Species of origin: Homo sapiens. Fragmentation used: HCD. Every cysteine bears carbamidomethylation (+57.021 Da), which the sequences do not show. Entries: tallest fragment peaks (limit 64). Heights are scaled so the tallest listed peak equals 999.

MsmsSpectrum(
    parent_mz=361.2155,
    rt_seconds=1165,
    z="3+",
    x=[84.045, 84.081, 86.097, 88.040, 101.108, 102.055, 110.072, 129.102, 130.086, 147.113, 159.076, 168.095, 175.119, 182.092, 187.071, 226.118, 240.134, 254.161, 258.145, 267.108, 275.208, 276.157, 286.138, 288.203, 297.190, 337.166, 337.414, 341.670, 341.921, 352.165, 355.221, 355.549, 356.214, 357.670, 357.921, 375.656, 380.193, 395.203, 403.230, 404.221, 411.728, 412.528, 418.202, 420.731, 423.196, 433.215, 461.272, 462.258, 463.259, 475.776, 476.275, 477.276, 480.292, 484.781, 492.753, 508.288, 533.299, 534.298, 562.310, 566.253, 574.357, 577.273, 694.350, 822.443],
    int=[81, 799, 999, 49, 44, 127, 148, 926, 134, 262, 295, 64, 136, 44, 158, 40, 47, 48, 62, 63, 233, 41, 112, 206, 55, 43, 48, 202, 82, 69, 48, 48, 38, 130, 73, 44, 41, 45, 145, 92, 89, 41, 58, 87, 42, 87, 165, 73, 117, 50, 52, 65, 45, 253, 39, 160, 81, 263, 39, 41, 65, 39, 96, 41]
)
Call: LKEHIADKK
Match probability: 0.90
Other contenders: none
PTMs: none; Theoretical neutral mass: 1080.6291 Da; Mass error: -4.1 ppm; Explained intensity: 60%; Cleavages seen: 7 of 8; Protein: Glycerol-3-phosphate acyltransferase 3 (GPAT3, Q53EU6); Position in protein: 286-294; Species: Homo sapiens; Neutral mass: 1080.625 Da; Order not fixed by the main ion series: A6-D7
Peaks accounted for: imm(E-H2O) at 84.045 | imm(K-NH3) at 84.081 | imm(L/I) at 86.097 | imm(D) at 88.040 | imm(K) at 101.108 | imm(E) at 102.055 | imm(H) at 110.072 | y1-H2O at 129.102 | y1-NH3 at 130.086 | y1 at 147.113 | y2 at 275.208 | y6²⁺ at 356.214 | int EHI at 380.193 | int KEH at 395.203 | b7²⁺ at 404.221 | y7-H2O²⁺ at 411.728 | y7²⁺ at 420.731 | y4 at 461.272 | y8-H2O²⁺ at 475.776 | y8-H2O²⁺+i at 476.275 | a4 at 480.292 | y8²⁺ at 484.781 | b4 at 508.288 | y5 at 574.357 | y7-H2O at 822.443